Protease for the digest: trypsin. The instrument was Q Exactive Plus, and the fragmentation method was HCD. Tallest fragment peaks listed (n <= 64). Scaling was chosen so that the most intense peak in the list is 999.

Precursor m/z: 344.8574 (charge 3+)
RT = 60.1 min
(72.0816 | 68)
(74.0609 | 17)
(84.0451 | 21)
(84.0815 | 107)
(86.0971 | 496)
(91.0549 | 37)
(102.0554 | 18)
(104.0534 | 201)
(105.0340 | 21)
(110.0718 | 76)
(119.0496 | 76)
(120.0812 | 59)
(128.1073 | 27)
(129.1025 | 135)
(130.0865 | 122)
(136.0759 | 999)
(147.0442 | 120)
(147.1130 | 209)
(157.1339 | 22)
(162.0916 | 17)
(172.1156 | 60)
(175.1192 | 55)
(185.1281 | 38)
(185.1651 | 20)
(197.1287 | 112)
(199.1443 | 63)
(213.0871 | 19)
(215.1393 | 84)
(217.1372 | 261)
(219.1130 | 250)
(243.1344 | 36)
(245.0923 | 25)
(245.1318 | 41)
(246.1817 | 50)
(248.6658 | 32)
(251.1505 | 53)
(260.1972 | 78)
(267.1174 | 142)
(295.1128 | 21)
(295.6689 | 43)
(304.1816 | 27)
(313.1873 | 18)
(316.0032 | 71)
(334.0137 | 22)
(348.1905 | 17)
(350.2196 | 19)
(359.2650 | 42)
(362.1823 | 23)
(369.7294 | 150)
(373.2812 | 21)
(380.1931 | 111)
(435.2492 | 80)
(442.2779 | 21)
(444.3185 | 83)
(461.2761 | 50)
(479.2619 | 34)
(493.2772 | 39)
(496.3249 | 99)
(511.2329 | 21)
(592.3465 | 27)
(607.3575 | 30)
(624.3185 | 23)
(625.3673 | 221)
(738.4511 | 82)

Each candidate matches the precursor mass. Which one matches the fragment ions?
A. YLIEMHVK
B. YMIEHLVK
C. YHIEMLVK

Which one? B, YMIEHLVK.

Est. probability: 99%
Fragment assignments:
72.0816	Imm-V
74.0609	y1²⁺
84.0451	Imm-E-H2O
84.0815	Imm-K-NH3
86.0971	Imm-L/I
102.0554	Imm-E
104.0534	Imm-M
110.0718	Imm-H
129.1025	y1-H2O
130.0865	y1-NH3
136.0759	Imm-Y
147.1130	y1
215.1393	int. IE-CO
217.1372	int. MI-CO
243.1344	int. IE
245.1318	int. MI
246.1817	y2
248.6658	y4²⁺
251.1505	int. HL
267.1174	a2
295.1128	b2
304.1816	y5-H2O²⁺
313.1873	y5²⁺
350.2196	int. HLV
359.2650	y3
362.1823	int. IEH-H2O
369.7294	y6²⁺
380.1931	int. IEH
435.2492	y7²⁺
479.2619	int. EHLV
493.2772	int. IEHL
496.3249	y4
511.2329	int. MIEH
607.3575	y5-H2O
625.3673	y5
738.4511	y6